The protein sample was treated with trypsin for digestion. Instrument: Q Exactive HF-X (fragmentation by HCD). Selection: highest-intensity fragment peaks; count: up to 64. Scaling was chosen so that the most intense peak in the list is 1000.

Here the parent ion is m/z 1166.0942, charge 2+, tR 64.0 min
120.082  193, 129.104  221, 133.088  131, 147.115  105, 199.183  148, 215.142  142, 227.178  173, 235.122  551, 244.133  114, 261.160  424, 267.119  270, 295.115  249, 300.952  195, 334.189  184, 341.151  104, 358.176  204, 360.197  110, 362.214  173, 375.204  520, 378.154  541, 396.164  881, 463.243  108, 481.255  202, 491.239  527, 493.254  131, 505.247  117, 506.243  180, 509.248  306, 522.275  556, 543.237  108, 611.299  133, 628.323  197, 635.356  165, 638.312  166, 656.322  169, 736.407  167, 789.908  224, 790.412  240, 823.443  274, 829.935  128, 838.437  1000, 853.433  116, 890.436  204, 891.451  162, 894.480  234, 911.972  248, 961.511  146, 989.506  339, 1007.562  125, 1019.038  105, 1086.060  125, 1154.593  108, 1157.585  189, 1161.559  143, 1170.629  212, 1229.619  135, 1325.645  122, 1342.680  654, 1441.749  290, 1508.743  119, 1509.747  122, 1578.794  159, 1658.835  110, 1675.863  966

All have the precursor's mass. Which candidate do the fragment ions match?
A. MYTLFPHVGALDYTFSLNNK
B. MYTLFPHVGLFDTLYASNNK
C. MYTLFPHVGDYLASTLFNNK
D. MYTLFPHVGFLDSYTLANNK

C
Matched b and y ions by option: 19 for A, 17 for B, 25 for C and 19 for D.

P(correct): 0.99
Annotated peaks: imm. F at 120.082, y1-H2O at 129.104, y1 at 147.115, int. TL at 215.142, int. PH at 235.122, y2-NH3 at 244.133, y2 at 261.160, a2 at 267.119, b2 at 295.115, int. PHV at 334.189, y3-NH3 at 358.176, int. TLF at 362.214, y3 at 375.204, b3-H2O at 378.154, b3 at 396.164, a4 at 481.255, b4-H2O at 491.239, y4-NH3 at 505.247, int. PHVGD at 506.243, b4 at 509.248, y4 at 522.275, a5 at 628.323, y5 at 635.356, b5-H2O at 638.312, b5 at 656.322, y6 at 736.407, y14++ at 789.908, y14++ isotope at 790.412, y7 at 823.443, y15++ at 838.437, b7 at 890.436, y8 at 894.480, y16++ at 911.972, a8 at 961.511, b8 at 989.506, y9 at 1007.562, y18++ at 1019.038, precursor-NH3++ at 1157.585, b10 at 1161.559, y10 at 1170.629, y12-NH3 at 1325.645, y12 at 1342.680, y13 at 1441.749, b13 at 1508.743, b13 isotope at 1509.747, y15-NH3 at 1658.835, y15 at 1675.863